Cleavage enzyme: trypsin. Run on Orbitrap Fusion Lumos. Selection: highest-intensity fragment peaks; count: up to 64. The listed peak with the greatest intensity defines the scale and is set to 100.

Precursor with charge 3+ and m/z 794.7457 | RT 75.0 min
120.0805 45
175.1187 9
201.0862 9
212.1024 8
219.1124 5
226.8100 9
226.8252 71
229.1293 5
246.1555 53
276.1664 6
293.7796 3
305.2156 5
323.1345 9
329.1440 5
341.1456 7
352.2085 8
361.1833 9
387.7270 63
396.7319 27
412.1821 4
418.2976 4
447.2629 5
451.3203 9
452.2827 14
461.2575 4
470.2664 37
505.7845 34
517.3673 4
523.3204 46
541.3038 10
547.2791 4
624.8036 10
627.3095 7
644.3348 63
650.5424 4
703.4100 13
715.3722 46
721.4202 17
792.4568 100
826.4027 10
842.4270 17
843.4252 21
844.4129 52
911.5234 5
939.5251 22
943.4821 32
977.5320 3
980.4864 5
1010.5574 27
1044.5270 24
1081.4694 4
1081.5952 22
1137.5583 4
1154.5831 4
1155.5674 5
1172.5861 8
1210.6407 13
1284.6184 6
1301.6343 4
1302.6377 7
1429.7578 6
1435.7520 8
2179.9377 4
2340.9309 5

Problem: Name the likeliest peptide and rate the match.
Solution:
- [+304.2071]-FAPTAFAAEQTVEAPSVDAR | 0.99

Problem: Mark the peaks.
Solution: 792.46 -> b5+ | 644.33 -> y6+ | 246.16 -> y2+ | 844.41 -> y8+ | 715.37 -> y7+ | 523.32 -> b2+ | 120.08 -> imm(F) | 943.48 -> y9+ | 1010.56 -> b7+ | 1044.53 -> y10+ | 939.53 -> b6+ | 1081.60 -> b8+ | 721.42 -> b4+ | 452.28 -> b1+ | 1210.64 -> b9+ | 703.41 -> b4-H2O+ | 826.40 -> y8-H2O+ | 361.18 -> y3+ | 201.09 -> internal AE | 175.12 -> y1+ | 1172.59 -> y11+ | 627.31 -> y6-NH3+ | 329.14 -> internal AEQ | 1155.57 -> y11-NH3+ | 219.11 -> internal AF | 305.22 -> cleaved tag | 911.52 -> a6+ | 229.13 -> y2-NH3+ | 1154.58 -> y11-H2O+ | 1301.63 -> y12+ | 547.28 -> y5+

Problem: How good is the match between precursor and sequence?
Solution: Against the calculated m/z of 794.7469, the error is -1.5 ppm.

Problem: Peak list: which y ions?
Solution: y1, y2, y3, y5, y6, y7, y8, y9, y10, y11 and y12.